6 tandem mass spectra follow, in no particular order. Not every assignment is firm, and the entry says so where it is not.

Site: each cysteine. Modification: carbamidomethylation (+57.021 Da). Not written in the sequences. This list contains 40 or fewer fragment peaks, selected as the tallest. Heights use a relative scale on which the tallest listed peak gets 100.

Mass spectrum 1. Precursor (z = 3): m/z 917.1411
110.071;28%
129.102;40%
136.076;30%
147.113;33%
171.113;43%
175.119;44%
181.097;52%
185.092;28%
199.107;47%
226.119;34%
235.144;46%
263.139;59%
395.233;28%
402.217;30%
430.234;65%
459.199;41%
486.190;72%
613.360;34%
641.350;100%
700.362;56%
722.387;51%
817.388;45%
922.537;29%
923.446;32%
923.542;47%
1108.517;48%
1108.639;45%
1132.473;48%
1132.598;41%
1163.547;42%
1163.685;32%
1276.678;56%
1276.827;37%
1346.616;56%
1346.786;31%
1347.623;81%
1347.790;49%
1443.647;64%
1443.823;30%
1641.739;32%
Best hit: VYLQHPAGIEPTPTLTLTGHDEFGR
Chance of being right: 0.60
Other contenders: none found
Fragment ions:
| m/z | ion |
|---|---|
| 175.119 | y1 |
| 263.139 | b2 |
| 641.350 | b5 |
| 235.144 | a2 |
| 110.071 | imm(H) |
| 136.076 | imm(Y) |

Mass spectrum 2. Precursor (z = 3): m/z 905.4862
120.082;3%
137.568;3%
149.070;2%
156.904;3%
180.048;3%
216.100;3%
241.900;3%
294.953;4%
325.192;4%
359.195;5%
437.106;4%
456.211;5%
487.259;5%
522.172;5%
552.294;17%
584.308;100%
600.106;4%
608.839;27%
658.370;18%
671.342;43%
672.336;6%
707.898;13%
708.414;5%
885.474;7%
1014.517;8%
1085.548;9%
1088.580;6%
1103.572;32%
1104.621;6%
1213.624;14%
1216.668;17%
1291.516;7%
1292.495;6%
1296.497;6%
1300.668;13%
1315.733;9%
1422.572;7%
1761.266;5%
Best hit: LLTHPSDPLELVVSGAAETLSPPQN[Deamidated]K
Chance of being right: 0.55
Other contenders: LLTHPSDPLELVVSGAAETLSPPQ[Deamidated]NK, 0.35
Too few site-determining ions to place the modification firmly.
Fragment ions, taking the likeliest candidate:
| m/z | ion |
|---|---|
| 487.259 | y4 |
| 584.308 | y5 |
| 671.342 | y6 |
| 885.474 | y8 |
| 1014.517 | y9 |
| 1085.548 | y10 |
| 1213.624 | y12 |
| 325.192 | b6++ |
| 1103.572 | b10 |
| 552.294 | b10++ |
| 1216.668 | b11 |
| 608.839 | b11++ |
| 1315.733 | b12 |
| 658.370 | b12++ |
| 707.898 | b13++ |
| 216.100 | int(SGA) |

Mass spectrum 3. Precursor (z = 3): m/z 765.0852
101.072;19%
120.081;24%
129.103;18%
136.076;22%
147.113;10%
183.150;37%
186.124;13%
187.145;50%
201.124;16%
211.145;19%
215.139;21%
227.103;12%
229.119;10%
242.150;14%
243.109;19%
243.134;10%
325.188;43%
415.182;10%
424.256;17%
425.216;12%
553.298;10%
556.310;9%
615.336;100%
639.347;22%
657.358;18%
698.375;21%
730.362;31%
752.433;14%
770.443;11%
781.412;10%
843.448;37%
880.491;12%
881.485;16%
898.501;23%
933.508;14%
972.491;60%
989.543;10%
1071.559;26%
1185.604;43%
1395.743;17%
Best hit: TINQSLLQPLNVEIDPEIQ[Deamidated]K
Chance of being right: 0.99
Other contenders: none found
PTMs: deamidation on Q19 | Theoretical neutral mass: 2292.2213 Da | Cleavages seen: 11 of 19
Fragment ions:
| m/z | ion |
|---|---|
| 147.113 | y1 |
| 615.336 | y5 |
| 730.362 | y6 |
| 843.448 | y7 |
| 972.491 | y8 |
| 1071.559 | y9 |
| 1185.604 | y10 |
| 1395.743 | y12 |
| 698.375 | y12++ |
| 215.139 | b2 |
| 657.358 | b6 |
| 770.443 | b7 |
| 898.501 | b8 |
| 129.103 | y1-H2O |
| 639.347 | b6-H2O |
| 752.433 | b7-H2O |
| 880.491 | b8-H2O |
| 187.145 | a2 |
| 183.150 | int(PL-CO) |
| 201.124 | int(SL) |
| 211.145 | int(PL) |
| 227.103 | int(PE) |
| 229.119 | int(VE) |
| 242.150 | int(LQ) |
| 243.109 | int(NQ) |
| 243.134 | int(EI) |
| 325.188 | int(PLN) |
| 424.256 | int(PLNV) |
| 553.298 | int(PLNVE) |
| 101.072 | imm(Q) |

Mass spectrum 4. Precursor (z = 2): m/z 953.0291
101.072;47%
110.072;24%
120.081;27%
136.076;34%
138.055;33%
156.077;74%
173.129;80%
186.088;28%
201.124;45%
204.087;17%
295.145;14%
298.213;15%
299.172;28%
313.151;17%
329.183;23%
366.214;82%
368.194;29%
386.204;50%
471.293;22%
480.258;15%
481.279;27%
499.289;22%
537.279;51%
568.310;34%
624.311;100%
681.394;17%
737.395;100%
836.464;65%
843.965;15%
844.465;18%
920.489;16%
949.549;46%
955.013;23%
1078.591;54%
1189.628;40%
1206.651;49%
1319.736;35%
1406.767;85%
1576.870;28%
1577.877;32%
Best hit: TVQGLSLQELVLSGNPLH
Chance of being right: 0.99
Other contenders: none found
PTMs: none | Theoretical neutral mass: 1904.0367 Da | Cleavages seen: 15 of 17
Fragment ions:
| m/z | ion |
|---|---|
| 156.077 | y1 |
| 366.214 | y3 |
| 480.258 | y4 |
| 537.279 | y5 |
| 624.311 | y6 |
| 737.395 | y7 |
| 836.464 | y8 |
| 949.549 | y9 |
| 1078.591 | y10 |
| 1206.651 | y11 |
| 1319.736 | y12 |
| 1406.767 | y13 |
| 1576.870 | y15 |
| 201.124 | b2 |
| 329.183 | b3 |
| 386.204 | b4 |
| 499.289 | b5 |
| 1189.628 | y11-NH3 |
| 843.965 | y16-H2O++ |
| 368.194 | b4-H2O |
| 481.279 | b5-H2O |
| 568.310 | b6-H2O |
| 681.394 | b7-H2O |
| 173.129 | a2 |
| 471.293 | a5 |
| 186.088 | int(QG) |
| 299.172 | int(QGL) |
| 101.072 | imm(Q) |
| 110.072 | imm(H) |
| 844.465 | y16-H2O++ 13C |
| 1577.877 | y15 13C |

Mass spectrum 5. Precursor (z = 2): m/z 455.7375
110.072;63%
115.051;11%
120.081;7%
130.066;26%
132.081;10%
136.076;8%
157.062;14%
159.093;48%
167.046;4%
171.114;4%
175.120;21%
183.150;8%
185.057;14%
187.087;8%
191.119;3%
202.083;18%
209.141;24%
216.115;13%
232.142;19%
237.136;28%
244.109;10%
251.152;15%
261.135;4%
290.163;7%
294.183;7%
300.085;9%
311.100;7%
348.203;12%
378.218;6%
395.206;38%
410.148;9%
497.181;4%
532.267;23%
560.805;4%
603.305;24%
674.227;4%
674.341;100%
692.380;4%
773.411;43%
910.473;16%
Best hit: HVAAHYGR
Chance of being right: 0.99
Other contenders: none found
PTMs: none | Theoretical neutral mass: 909.4569 Da | Cleavages seen: 7 of 7
Fragment ions:
| m/z | ion |
|---|---|
| 175.120 | y1 |
| 232.142 | y2 |
| 395.206 | y3 |
| 532.267 | y4 |
| 603.305 | y5 |
| 674.341 | y6 |
| 773.411 | y7 |
| 237.136 | b2 |
| 290.163 | b3-H2O |
| 209.141 | a2 |
| 910.473 | p |
| 171.114 | int(VA) |
| 110.072 | imm(H) |
| 136.076 | imm(Y) |

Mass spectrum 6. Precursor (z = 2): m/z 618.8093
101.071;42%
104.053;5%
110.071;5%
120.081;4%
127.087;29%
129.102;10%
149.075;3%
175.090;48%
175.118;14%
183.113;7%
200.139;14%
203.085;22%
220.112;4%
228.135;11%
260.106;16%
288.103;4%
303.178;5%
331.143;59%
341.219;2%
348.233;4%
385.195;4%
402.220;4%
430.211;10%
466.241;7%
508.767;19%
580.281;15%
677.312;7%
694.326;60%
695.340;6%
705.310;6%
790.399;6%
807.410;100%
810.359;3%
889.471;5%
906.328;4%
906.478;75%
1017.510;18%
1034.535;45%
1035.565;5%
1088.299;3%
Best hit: AMQVINNYQR
Chance of being right: 0.99
Other contenders: none found
PTMs: none | Theoretical neutral mass: 1235.6081 Da | Cleavages seen: 8 of 9
Fragment ions:
| m/z | ion |
|---|---|
| 175.118 | y1 |
| 303.178 | y2 |
| 466.241 | y3 |
| 580.281 | y4 |
| 694.326 | y5 |
| 807.410 | y6 |
| 906.478 | y7 |
| 1034.535 | y8 |
| 203.085 | b2 |
| 331.143 | b3 |
| 430.211 | b4 |
| 1017.510 | y8-NH3 |
| 175.090 | a2 |
| 200.139 | int(QV-CO) |
| 228.135 | int(QV) |
| 260.106 | int(MQ) |
| 341.219 | int(QVI) |
| 101.071 | imm(Q) |
| 104.053 | imm(M) |

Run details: Sample source (organism): Homo sapiens. Fragmentation | HCD.